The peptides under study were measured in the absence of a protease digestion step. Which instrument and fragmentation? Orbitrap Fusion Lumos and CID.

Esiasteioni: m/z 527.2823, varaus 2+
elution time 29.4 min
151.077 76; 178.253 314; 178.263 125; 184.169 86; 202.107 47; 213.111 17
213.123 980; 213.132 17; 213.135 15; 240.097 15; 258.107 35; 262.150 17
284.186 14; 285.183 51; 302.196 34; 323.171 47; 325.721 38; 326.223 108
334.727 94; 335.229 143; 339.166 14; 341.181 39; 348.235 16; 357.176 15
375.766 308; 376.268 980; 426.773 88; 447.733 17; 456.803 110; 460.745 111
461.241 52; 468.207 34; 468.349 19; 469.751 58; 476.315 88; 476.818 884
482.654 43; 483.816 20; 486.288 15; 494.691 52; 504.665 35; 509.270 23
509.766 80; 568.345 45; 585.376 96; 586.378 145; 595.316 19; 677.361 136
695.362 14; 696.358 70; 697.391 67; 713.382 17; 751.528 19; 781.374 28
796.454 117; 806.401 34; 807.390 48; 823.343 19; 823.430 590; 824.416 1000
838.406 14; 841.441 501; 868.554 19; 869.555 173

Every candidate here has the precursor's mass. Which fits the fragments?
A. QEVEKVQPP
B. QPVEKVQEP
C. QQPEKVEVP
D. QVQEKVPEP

Selected: A, QEVEKVQPP. Compare the matched b and y ions: 10 for A, 1 for B, 1 for C and 1 for D.

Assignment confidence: near certain, 99%
Ions assigned: b7-NH3 = 824.416, y2 = 213.123, b7-H2O = 823.430, b7 = 841.441, y7 = 796.454, b8-H2O^2+ = 460.745, b6-NH3 = 696.358, y6 = 697.391, b8^2+ = 469.751, b8-NH3^2+ = 461.241, y3-H2O = 323.171, y5 = 568.345, y3 = 341.181, b2 = 258.107, b4-H2O = 468.207, b6 = 713.382, b2-H2O = 240.097, b3 = 357.176, b3-H2O = 339.166